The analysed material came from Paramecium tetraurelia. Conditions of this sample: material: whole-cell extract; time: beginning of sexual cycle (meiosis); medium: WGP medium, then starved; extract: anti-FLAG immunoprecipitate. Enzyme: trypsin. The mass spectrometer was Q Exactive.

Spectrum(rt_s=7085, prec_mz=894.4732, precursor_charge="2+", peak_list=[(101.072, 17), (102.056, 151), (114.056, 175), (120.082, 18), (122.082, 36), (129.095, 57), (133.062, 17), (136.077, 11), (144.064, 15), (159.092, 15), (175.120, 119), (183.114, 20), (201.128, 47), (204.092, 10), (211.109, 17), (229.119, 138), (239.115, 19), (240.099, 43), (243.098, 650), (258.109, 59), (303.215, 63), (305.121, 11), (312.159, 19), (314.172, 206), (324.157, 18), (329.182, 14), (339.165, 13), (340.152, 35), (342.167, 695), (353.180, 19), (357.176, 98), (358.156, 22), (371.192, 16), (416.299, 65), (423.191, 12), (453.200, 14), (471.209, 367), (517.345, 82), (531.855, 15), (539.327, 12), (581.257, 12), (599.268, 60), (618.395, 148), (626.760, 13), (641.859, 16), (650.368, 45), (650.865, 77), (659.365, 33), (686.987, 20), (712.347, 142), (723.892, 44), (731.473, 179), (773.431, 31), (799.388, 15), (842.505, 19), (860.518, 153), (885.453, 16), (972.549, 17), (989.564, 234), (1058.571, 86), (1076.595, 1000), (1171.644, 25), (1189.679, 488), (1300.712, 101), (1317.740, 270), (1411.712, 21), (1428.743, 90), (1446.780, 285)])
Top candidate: [Acetyl]-AEVEQLSEELTTLKR
Certainty: 99%
Chemical formula: C76H130N20O29
Calculated monoisotopic mass: 1786.9313 Da
Precursor error: +0.3 ppm
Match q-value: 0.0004
Precursor neutral mass: 1786.932 Da
Residues the ladder does not order: none
Fragment ions: 101.072 imm(Q), 102.056 imm(E), 114.056 b1, 175.120 y1, 211.109 int. EV-H2O, 229.119 int. EV, 240.099 int. EQ-H2O, 243.098 b2, 258.109 int. EQ, 303.215 y2, 314.172 a3, 324.157 b3-H2O, 329.182 int. QLS, 339.165 int. VEQ-H2O, 342.167 b3, 353.180 int. EQL-H2O, 357.176 int. VEQ, 371.192 int. EQL, 416.299 y3, 453.200 b4-H2O, 471.209 b4, 517.345 y4, 581.257 b5-H2O, 599.268 b5, 618.395 y5, 650.368 y11-H2O++, 650.865 y11-NH3++, 712.347 b6, 723.892 y12++, 731.473 y6, 773.431 y13++, 799.388 b7, 842.505 y7-H2O, 860.518 y7, 989.564 y8, 1076.595 y9, 1189.679 y10, 1300.712 y11-NH3, 1317.740 y11, 1446.780 y12